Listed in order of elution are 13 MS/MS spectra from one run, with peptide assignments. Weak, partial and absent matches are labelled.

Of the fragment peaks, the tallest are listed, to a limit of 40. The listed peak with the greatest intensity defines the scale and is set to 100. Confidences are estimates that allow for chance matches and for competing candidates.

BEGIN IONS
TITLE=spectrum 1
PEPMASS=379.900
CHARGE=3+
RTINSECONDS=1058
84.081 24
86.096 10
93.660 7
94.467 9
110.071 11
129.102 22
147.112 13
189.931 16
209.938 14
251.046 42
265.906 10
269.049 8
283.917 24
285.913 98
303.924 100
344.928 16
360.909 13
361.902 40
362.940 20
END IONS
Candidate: no peptide assigned

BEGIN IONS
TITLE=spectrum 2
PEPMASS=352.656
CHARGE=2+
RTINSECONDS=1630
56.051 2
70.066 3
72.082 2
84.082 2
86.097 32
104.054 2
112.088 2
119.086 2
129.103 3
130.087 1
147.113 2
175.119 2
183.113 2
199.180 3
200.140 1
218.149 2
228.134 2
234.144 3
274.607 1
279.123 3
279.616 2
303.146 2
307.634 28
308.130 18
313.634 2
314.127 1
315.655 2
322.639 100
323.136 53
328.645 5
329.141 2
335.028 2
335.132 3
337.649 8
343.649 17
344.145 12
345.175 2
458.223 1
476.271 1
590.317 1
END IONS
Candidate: unassigned

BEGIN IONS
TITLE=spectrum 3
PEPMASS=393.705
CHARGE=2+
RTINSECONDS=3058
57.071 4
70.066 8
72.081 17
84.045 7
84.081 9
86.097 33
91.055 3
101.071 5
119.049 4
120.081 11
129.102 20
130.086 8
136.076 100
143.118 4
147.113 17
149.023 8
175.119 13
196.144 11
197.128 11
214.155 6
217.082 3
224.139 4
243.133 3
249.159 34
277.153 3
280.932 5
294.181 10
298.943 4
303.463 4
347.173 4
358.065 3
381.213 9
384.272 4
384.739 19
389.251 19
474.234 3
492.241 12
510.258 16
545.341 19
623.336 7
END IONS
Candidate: unknown

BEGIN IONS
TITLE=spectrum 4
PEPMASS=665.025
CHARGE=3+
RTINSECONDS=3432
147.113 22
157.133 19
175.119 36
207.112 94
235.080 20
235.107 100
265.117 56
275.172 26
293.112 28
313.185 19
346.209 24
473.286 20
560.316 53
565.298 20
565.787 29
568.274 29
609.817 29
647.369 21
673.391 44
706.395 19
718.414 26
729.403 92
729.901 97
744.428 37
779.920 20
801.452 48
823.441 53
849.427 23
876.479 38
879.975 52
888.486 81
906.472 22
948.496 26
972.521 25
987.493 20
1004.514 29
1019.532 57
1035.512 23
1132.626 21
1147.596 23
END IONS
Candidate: YAISTPVEKQSAASTIAQK [very high, 99%]
PTMs: none
Molecular formula: C87H145N23O30
Calculated monoisotopic mass: 1992.0528 Da
Protein: Pyruvate dehydrogenase E1 component subunit alpha (BATR1942_05060, A0ABN3Z841)
Organism: Bacillus atrophaeus
Fragment ions: 147.113 y1, 275.172 y2, 346.209 y3, 647.369 y6, 718.414 y7, 876.479 y9, 1132.626 y11, 729.403 y14^2+, 779.920 y15^2+, 823.441 y16^2+, 879.975 y17^2+, 235.107 b2, 987.493 y10-NH3, 207.112 a2, 313.185 internal IAQ, 729.901 y14^2+ M+1

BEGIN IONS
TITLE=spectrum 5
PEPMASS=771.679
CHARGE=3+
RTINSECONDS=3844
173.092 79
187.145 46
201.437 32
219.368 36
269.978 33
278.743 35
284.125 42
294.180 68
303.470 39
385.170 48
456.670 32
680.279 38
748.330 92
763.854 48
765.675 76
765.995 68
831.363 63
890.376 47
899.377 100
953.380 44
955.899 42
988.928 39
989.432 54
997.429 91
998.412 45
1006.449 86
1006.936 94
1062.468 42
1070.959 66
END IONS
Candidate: not identified

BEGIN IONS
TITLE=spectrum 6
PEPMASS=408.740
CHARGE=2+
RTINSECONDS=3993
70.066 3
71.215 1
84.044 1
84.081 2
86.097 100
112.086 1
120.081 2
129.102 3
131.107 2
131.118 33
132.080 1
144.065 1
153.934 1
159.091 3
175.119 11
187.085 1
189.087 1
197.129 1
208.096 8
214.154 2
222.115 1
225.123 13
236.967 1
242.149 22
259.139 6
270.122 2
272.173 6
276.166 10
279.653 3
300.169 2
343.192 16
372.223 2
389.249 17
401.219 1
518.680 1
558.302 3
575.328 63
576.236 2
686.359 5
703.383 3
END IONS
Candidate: not identified

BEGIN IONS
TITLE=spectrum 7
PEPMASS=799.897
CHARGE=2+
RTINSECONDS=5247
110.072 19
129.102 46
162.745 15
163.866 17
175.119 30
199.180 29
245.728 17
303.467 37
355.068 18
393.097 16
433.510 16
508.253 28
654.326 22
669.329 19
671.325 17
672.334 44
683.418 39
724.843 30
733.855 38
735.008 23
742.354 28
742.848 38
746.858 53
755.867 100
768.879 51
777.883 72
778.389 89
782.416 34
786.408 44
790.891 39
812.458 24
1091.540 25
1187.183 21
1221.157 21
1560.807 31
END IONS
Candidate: no peptide assigned

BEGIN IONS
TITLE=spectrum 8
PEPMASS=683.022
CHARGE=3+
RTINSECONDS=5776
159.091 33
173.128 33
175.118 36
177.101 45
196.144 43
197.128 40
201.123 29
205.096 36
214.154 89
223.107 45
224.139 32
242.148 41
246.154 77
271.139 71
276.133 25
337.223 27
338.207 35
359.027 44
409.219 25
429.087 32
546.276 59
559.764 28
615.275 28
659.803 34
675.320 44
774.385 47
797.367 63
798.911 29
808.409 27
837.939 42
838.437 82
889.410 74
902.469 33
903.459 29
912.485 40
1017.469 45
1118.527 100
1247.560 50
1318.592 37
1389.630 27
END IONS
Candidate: not identified

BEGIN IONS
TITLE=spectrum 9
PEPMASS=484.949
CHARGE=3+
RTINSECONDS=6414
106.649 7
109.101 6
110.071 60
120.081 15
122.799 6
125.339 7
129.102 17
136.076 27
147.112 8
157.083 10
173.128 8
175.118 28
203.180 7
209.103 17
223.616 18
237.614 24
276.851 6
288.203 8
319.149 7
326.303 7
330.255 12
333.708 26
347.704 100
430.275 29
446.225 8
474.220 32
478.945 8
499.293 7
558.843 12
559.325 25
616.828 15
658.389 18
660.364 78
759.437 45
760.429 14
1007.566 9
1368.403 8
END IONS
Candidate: unidentified

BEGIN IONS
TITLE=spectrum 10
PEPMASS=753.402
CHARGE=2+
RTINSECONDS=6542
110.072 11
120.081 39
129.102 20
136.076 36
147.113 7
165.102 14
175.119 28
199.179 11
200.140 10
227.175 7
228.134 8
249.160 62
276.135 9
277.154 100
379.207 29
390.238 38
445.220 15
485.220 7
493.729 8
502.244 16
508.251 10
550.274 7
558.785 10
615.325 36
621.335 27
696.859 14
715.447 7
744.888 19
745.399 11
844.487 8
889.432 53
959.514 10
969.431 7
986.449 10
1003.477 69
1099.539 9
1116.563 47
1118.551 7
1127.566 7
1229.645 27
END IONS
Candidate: LYLLNHMLEGFR [very high, 99%]
PTMs: none
Molecular formula: C70H108N18O17S
Calculated monoisotopic mass: 1504.7861 Da
Protein: Oligopeptidase F (BATR1942_03410, A0ABM5LV82)
Organism: Bacillus atrophaeus
Fragment ions: 175.119 y1, 379.207 y3, 508.251 y4, 621.335 y5, 889.432 y7, 445.220 y7^2+, 1003.477 y8, 502.244 y8^2+, 1116.563 y9, 558.785 y9^2+, 1229.645 y10, 615.325 y10^2+, 696.859 y11^2+, 277.154 b2, 390.238 b3, 986.449 y8-NH3, 493.729 y8-NH3^2+, 1099.539 y9-NH3, 550.274 y9-NH3^2+, 249.160 a2, 744.888 parent-NH3^2+, 199.179 internal LL-CO, 200.140 internal LN-CO, 227.175 internal LL, 228.134 internal LN, 110.072 H immonium, 120.081 F immonium, 136.076 Y immonium

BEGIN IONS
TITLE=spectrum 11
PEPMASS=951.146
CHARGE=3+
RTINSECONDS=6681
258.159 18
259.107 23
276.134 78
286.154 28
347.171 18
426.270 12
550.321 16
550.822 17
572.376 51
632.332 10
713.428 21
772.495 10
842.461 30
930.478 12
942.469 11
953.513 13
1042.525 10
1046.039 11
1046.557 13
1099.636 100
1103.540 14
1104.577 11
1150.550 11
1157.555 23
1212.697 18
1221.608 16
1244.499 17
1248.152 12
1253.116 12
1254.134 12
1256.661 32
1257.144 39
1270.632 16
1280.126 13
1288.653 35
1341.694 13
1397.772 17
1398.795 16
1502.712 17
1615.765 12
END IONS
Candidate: none found

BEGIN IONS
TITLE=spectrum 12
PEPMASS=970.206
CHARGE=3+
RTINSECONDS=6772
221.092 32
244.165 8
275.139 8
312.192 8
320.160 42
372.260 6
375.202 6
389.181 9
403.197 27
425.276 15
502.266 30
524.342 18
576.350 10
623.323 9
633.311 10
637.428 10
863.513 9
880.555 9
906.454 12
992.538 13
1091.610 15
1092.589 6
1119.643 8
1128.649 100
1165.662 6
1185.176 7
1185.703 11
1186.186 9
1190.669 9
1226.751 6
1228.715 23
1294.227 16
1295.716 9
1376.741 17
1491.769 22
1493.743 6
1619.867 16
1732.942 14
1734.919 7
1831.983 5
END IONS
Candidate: none found

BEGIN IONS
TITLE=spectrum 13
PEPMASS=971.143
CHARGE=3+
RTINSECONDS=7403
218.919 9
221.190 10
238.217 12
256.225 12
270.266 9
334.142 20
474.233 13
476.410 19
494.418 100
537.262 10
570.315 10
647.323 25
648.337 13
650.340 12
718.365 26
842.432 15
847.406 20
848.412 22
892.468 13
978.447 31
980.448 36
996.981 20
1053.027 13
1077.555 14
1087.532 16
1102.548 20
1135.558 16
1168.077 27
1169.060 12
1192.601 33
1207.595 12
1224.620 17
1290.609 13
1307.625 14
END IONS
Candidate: unidentified

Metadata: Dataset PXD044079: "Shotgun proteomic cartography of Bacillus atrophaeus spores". The biological source of the sample is Bacillus atrophaeus ATCC 9372. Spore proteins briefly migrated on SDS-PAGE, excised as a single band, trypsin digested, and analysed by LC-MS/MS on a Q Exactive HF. Recorded for this sample: strain: ATCC 9372; material: spores; extract: SDS-PAGE single band, trypsin digest. The protease used was trypsin. Spectrometer: Q Exactive HF.